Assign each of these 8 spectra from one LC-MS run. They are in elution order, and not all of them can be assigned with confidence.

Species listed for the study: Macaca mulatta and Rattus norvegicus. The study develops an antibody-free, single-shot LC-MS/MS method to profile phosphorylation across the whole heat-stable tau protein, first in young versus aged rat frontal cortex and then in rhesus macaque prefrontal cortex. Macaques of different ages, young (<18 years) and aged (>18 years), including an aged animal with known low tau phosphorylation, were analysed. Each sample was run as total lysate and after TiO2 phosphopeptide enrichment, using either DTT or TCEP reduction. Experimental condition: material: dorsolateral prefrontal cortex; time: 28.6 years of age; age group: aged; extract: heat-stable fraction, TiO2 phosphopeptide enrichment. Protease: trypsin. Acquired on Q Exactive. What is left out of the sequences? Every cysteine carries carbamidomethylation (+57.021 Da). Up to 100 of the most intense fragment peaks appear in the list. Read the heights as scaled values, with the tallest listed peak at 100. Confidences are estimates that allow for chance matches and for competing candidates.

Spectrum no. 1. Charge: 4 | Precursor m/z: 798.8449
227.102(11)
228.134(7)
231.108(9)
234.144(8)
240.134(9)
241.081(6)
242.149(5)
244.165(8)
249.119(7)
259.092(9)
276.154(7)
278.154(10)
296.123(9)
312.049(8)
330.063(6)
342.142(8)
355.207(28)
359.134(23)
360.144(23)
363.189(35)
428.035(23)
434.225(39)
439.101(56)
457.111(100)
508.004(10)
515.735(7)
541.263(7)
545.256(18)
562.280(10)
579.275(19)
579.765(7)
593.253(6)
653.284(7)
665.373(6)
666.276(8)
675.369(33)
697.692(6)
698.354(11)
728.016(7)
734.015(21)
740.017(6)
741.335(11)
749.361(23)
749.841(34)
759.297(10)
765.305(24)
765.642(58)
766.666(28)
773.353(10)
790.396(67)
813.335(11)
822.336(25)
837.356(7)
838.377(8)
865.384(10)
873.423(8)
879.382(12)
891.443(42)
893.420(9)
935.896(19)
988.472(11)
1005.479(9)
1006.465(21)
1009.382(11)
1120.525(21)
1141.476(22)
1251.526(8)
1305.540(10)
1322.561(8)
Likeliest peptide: GSSQPASHKGS[Phospho]PEPSEINSDDNTDLQASEK
P(correct): 65%
Not ruled out: GSSQPAS[Phospho]HKGSPEPSEINSDDNTDLQASEK 15%
Assigned peaks (top candidate):
| m/z | ion |
|---|---|
| 790.396 | y7 |
| 891.443 | y8 |
| 434.225 | y4 |
| 363.189 | y3 |
| 675.369 | y6 |
| 822.336 | b16++ |
| 360.144 | b4 |
| 1120.525 | y10 |
| 1006.465 | b11-H3PO4 |
| 935.896 | b18++ |
| 545.256 | y5-NH3 |
| 988.472 | y9-NH3 |
| 813.335 | b16-H2O++ |
| 1305.540 | y12-NH3 |
| 562.280 | y5 |
| 773.353 | y7-NH3 |
| 1005.479 | y9 |
| 342.142 | b4-H2O |
| 1322.561 | y12 |
| 873.423 | y8-H2O |
| 653.284 | b19+++ |
| 276.154 | y2 |
| 541.263 | int PSEIN |

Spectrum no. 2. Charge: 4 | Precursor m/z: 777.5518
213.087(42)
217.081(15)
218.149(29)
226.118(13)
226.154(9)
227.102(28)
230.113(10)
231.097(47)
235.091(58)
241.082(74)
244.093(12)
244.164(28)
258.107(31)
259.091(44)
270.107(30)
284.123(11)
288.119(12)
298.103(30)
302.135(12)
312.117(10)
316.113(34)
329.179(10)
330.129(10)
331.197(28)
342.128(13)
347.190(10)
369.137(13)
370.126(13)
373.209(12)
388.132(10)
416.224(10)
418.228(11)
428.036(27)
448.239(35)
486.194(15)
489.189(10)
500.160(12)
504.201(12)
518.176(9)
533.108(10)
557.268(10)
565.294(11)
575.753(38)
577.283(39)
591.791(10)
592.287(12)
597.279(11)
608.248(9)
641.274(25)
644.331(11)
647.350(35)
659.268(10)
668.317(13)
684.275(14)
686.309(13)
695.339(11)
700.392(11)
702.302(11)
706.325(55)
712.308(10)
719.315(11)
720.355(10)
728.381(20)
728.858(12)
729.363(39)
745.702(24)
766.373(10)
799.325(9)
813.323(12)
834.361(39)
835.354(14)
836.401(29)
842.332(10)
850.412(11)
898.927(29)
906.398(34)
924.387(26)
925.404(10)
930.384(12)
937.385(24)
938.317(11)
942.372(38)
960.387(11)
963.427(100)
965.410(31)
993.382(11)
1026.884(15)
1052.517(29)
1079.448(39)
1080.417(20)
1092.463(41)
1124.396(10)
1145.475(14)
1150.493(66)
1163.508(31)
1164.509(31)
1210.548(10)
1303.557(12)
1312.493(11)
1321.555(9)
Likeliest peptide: EGSS[Phospho]EKEEGEQEEGETEAEGEAEETEAK
P(correct): 50%
Not ruled out: EGS[Phospho]SEKEEGEQEEGETEAEGEAEETEAK 40%
Organism: Macaca mulatta
Assigned peaks (top candidate):
| m/z | ion |
|---|---|
| 963.427 | y9 |
| 706.325 | y6 |
| 1092.463 | y10 |
| 577.283 | y5 |
| 448.239 | y4 |
| 316.113 | int EEG |
| 906.398 | y8 |
| 258.107 | int AEG |
| 1164.509 | y11 isotope |
| 1163.508 | y11 |
| 270.107 | int GET-H2O |
| 298.103 | int EEG-H2O |
| 218.149 | y2 |
| 1145.475 | y11-H2O |
| 302.135 | int TEA |
| 288.119 | int GET |
| 284.123 | int TEA-H2O |
| 938.317 | b8-H2O |
| 993.382 | y27+++ |
| 330.129 | int EAE |
| 1124.396 | b10-H2O |
| 329.179 | y3-H2O |
| 312.117 | int EAE-H2O |
| 347.190 | y3 |

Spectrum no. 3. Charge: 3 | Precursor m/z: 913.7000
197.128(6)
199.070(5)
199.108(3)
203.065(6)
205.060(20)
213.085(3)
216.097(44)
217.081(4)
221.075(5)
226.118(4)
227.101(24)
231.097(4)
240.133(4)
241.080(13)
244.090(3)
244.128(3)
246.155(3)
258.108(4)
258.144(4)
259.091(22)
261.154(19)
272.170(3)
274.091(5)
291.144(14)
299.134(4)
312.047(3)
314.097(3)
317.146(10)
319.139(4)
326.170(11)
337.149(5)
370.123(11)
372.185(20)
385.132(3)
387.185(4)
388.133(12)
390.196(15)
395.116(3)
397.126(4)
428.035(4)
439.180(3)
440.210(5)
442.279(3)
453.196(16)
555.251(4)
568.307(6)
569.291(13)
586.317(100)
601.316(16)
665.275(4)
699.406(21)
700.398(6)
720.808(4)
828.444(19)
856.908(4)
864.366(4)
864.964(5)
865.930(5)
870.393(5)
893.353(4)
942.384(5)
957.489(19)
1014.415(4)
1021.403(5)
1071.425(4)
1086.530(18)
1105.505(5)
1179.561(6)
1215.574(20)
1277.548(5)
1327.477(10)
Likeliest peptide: SQTT[Phospho]TGRDS[Phospho]DTDVEEEELPVENK
P(correct): 20%
Not ruled out: SQTTTGRDS[Phospho]DT[Phospho]DVEEEELPVENK 20%; SQTTT[Phospho]GRDS[Phospho]DTDVEEEELPVENK 20%; SQTT[Phospho]TGRDSDT[Phospho]DVEEEELPVENK 15%
Assigned peaks (top candidate):
| m/z | ion |
|---|---|
| 586.317 | y5 |
| 216.097 | b2 |
| 259.091 | int EE |
| 699.406 | y6 |
| 1215.574 | y10 |
| 372.185 | y3-H2O |
| 261.154 | y2 |
| 828.444 | y7 |
| 957.489 | y8 |
| 1086.530 | y9 |
| 390.196 | y3 |
| 241.080 | int EE-H2O |
| 569.291 | y5-NH3 |
| 388.133 | int EEE |
| 326.170 | int PVE |
| 370.123 | int EEE-H2O |
| 1327.477 | b12-H3PO4 |
| 317.146 | b3 |
| 568.307 | y5-H2O |
| 197.128 | int PV |
| 199.070 | b2-NH3 |
| 1277.548 | y22-H3PO4++ |
| 231.097 | int EE-CO |
| 217.081 | int DT |
| 299.134 | b3-H2O |
| 244.128 | y2-NH3 |
| 244.090 | int EN |

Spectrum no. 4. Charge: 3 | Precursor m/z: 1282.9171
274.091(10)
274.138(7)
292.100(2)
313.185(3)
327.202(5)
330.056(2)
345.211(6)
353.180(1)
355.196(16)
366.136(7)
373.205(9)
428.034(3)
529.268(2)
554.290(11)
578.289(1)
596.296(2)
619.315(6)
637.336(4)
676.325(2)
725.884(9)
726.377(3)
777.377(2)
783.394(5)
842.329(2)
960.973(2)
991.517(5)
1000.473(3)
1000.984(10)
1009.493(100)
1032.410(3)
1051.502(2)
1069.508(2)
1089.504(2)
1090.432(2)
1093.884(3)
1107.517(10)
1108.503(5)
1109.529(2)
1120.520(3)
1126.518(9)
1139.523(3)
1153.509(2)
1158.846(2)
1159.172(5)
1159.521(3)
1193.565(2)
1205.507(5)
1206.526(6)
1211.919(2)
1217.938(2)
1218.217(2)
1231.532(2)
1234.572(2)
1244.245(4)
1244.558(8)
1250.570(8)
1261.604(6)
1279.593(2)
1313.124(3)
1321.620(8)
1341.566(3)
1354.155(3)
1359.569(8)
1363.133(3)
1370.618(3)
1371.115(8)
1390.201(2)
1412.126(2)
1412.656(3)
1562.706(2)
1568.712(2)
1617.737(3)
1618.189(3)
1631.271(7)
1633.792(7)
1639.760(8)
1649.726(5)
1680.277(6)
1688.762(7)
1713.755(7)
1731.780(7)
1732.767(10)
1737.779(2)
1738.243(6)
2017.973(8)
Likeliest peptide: ATTVPGSPSKT[Phospho]PEEVST[Phospho]PPEEDRLYLQTPTSSER
P(correct): 40%
Not ruled out: ATTVPGS[Phospho]PSKTPEEVST[Phospho]PPEEDRLYLQTPTSSER 25%; ATTVPGSPS[Phospho]KTPEEVST[Phospho]PPEEDRLYLQTPTSSER 10%; ATTVPGSPSKT[Phospho]PEEVS[Phospho]TPPEEDRLYLQTPTSSER 10%
Assigned peaks (top candidate):
| m/z | ion |
|---|---|
| 1009.493 | y17++ |
| 355.196 | b4-H2O |
| 554.290 | int PGSPSK |
| 1107.517 | b11 |
| 1000.984 | y17-NH3++ |
| 373.205 | b4 |
| 725.884 | y12++ |
| 1321.620 | y23-H3PO4++ |
| 1371.115 | y23++ isotope |
| 2017.973 | y17 |
| 1731.780 | b17-H3PO4 |
| 1688.762 | y30-H3PO4++ |
| 274.138 | b3 |
| 345.211 | a4 |
| 783.394 | y13++ |
| 1370.618 | y23++ |
| 313.185 | int PSK |
| 1000.473 | y17-H2O++ |
| 1737.779 | y30++ |
| 1412.126 | y24-H3PO4++ |
| 1568.712 | y26++ |
| 960.973 | y16++ |
| 777.377 | y7 |
| 676.325 | y6 |
| 1089.504 | b11-H2O |
| 596.296 | b7-H2O |

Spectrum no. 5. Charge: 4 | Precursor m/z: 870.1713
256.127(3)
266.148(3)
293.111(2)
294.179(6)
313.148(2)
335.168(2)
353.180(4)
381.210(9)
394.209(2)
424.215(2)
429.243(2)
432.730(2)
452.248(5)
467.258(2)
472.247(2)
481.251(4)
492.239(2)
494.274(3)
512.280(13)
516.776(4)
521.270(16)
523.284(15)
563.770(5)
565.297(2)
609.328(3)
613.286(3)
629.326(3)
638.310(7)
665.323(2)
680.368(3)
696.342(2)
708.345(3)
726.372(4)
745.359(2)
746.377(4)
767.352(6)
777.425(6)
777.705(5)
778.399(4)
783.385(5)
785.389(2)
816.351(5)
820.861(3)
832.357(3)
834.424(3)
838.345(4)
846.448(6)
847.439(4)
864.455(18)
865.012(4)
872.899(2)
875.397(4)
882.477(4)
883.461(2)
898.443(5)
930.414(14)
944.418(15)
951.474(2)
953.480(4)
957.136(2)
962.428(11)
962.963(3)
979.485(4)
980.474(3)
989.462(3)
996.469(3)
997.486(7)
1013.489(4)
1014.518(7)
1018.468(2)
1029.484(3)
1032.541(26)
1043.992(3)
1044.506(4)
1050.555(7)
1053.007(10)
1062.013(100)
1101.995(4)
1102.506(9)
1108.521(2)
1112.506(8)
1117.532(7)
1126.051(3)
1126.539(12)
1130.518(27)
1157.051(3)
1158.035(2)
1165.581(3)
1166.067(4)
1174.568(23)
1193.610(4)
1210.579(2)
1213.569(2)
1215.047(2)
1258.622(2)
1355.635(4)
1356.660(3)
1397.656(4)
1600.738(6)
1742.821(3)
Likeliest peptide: AKTQT[Phospho]PPASPAPQPTEERLPSSPVYEDAASFK
P(correct): 98%
PTMs: phosphorylation on T5; Formula: C150H234N39O54P; Precursor error: +1.7 ppm; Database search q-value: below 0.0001; Organism: Macaca mulatta
Assigned peaks:
| m/z | ion |
|---|---|
| 1062.013 | y19++ |
| 1130.518 | b11 |
| 1032.541 | b11-H3PO4 |
| 1174.568 | y21++ |
| 864.455 | b9-H3PO4 |
| 521.270 | int PPASPA |
| 523.284 | y5 |
| 944.418 | b9-H2O |
| 930.414 | y8 |
| 512.280 | b5-H3PO4 |
| 1126.539 | y10 |
| 962.428 | b9 |
| 1053.007 | y19-H2O++ |
| 381.210 | y3 |
| 1112.506 | b11-H2O |
| 1117.532 | y20-NH3++ |
| 638.310 | y6 |
| 294.179 | y2 |
| 767.352 | y7 |
| 777.425 | b8-H3PO4 |
| 783.385 | y21+++ |
| 898.443 | y16++ |
| 452.248 | y4 |
| 563.770 | y10++ |
| 516.776 | b11-H3PO4++ |
| 1013.489 | y18++ |
| 1397.656 | y13 |
| 726.372 | int PTEERL |
| 875.397 | b8 |
| 353.180 | int PPAS |
| 1355.635 | b13 |
| 708.345 | y19+++ |
| 256.127 | int PAS |
| 1029.484 | y9 |
| 609.328 | b6-H3PO4 |
| 629.326 | b13-H3PO4++ |
| 1126.051 | y20++ |
| 962.963 | y17++ |
| 266.148 | int PPA |
| 394.209 | int PAPQ |
| 1258.622 | y23++ |
| 429.243 | b4 |
| 1108.521 | y10-H2O |
| 565.297 | b12-H3PO4++ |
| 1213.569 | y11 |
| 432.730 | b9-H3PO4++ |
| 424.215 | int PQPT |
| 293.111 | int YE |

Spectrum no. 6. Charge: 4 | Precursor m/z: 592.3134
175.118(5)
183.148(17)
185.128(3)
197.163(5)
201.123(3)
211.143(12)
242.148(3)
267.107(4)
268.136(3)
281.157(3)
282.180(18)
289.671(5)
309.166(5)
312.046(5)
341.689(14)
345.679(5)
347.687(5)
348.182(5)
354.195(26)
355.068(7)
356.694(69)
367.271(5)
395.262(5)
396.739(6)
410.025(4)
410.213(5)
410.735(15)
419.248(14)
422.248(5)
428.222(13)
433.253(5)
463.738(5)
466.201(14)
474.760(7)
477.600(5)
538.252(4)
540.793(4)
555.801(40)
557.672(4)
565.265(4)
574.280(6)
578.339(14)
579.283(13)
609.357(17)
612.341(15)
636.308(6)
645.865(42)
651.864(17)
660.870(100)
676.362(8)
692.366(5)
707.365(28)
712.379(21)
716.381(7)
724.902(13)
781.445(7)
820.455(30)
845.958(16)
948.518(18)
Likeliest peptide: KLAAGHELQPLAIVDQRPSS[Phospho]R
P(correct): 60%
Not ruled out: KLAAGHELQPLAIVDQRPS[Phospho]SR 40%
Organism: Macaca mulatta
Assigned peaks (top candidate):
| m/z | ion |
|---|---|
| 660.870 | y12-H3PO4++ |
| 356.694 | y6-H3PO4++ |
| 555.801 | y10-H3PO4++ |
| 820.455 | b8 |
| 707.365 | b7 |
| 354.195 | b7++ |
| 712.379 | y6-H3PO4 |
| 948.518 | b9 |
| 282.180 | int PLA |
| 609.357 | int PLAIVD |
| 183.148 | int PL-CO |
| 845.958 | y15-H3PO4++ |
| 612.341 | y11-H3PO4++ |
| 410.735 | b8++ |
| 578.339 | b6 |
| 724.902 | y13-H3PO4++ |
| 428.222 | y4-H3PO4 |
| 211.143 | int PL |
| 474.760 | b9++ |
| 781.445 | y14-H3PO4++ |
| 463.738 | y8-H3PO4++ |
| 289.671 | b6++ |
| 345.679 | b7-NH3++ |
| 175.118 | y1 |
| 395.262 | int PLAI |
| 267.107 | int HE |
| 281.157 | b6-NH3++ |
| 242.148 | int LQ |
| 185.128 | int LA |

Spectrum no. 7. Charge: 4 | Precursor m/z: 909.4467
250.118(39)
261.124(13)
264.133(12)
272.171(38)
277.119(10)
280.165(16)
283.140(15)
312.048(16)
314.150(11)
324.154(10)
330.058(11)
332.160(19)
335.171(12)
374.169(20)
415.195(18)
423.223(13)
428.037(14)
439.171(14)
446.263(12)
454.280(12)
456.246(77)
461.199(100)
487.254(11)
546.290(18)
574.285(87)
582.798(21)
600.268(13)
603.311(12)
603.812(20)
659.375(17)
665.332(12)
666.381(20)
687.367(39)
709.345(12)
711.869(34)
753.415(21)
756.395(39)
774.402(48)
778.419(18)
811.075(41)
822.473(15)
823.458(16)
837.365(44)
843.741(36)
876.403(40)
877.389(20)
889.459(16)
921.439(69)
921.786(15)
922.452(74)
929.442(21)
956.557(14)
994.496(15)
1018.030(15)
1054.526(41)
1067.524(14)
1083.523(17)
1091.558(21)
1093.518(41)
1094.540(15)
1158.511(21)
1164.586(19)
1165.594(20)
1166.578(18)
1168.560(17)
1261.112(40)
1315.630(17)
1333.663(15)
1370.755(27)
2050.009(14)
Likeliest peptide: SPFEIISPPAS[Phospho]PPEM[Oxidation]VGQRVPSAPGQESPIPDPK
P(correct): 85%
PTMs: phosphorylation on S11 and oxidation on M15; Formula: C158H249N40O54PS; Precursor error: +4.1 ppm
Assigned peaks:
| m/z | ion |
|---|---|
| 461.199 | b4 |
| 574.285 | b5 |
| 456.246 | y4 |
| 774.402 | b7 |
| 756.395 | b7-H2O |
| 687.367 | b6 |
| 582.798 | y11++ |
| 753.415 | y7 |
| 374.169 | int PFE |
| 666.381 | y6 |
| 1165.594 | y11 isotope |
| 1164.586 | y11 |
| 332.160 | b3 |
| 546.290 | a5 |
| 1166.578 | y22++ |
| 659.375 | a6 |
| 283.140 | int PGQ |
| 1333.663 | y26-H3PO4++ |
| 1067.524 | y10 |
| 423.223 | int PIPD |
| 487.254 | int PFEI |
| 314.150 | b3-H2O |
| 324.154 | int PPE |

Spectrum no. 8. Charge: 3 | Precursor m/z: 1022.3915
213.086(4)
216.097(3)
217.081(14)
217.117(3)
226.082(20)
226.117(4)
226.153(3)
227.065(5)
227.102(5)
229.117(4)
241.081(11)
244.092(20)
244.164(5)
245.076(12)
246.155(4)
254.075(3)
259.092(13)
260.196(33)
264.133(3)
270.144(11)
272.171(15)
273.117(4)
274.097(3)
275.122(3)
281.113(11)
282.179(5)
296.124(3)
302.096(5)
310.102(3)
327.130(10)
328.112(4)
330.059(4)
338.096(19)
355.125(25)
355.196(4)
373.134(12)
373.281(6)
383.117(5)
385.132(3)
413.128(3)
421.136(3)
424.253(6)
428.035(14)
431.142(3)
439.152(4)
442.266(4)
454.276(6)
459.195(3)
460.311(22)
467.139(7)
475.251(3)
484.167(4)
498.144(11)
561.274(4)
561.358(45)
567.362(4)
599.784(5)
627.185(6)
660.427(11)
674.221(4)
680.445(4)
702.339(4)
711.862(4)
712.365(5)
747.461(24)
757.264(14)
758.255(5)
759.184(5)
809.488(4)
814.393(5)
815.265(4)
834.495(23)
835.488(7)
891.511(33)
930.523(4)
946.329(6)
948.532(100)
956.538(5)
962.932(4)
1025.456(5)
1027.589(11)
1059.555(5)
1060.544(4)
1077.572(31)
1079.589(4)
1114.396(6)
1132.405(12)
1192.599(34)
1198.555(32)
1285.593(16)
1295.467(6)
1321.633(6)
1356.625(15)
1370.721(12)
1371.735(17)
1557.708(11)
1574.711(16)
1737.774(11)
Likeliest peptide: ENEEGDTGNWYS[Phospho]S[Phospho]DEDEGGSSVTSILK
P(correct): 75%
Not ruled out: ENEEGDTGNWY[Phospho]S[Phospho]SDEDEGGSSVTSILK 15%; ENEEGDTGNWY[Phospho]SS[Phospho]DEDEGGSSVTSILK 10%
Assigned peaks (top candidate):
| m/z | ion |
|---|---|
| 948.532 | y10 |
| 561.358 | y5 |
| 1192.599 | y12 |
| 260.196 | y2 |
| 891.511 | y9 |
| 1077.572 | y11 |
| 355.125 | b3-H2O |
| 747.461 | y7 |
| 834.495 | y8 |
| 460.311 | y4 |
| 226.082 | b2-H2O |
| 244.092 | b2 |
| 217.081 | int DT |
| 757.264 | b7-H2O |
| 259.092 | int EE |
| 373.134 | b3 |
| 1132.405 | b10 |
| 245.076 | int DE |
| 241.081 | int EE-H2O |
| 660.427 | y6 |
| 373.281 | y3 |
| 1114.396 | b10-H2O |
| 1295.467 | b11 |
| 1321.633 | y13 |
| 946.329 | b9 |
| 1059.555 | y11-H2O |
| 302.096 | int EGD |
| 227.065 | b2-NH3 |
| 1060.544 | y11-NH3 |
| 484.167 | b4-H2O |
| 674.221 | b6 |
| 930.523 | y10-H2O |
| 815.265 | b8-NH3 |
| 273.117 | int TGN |
| 459.195 | int TGNW |
| 431.142 | int EEGD |
| 216.097 | a2 |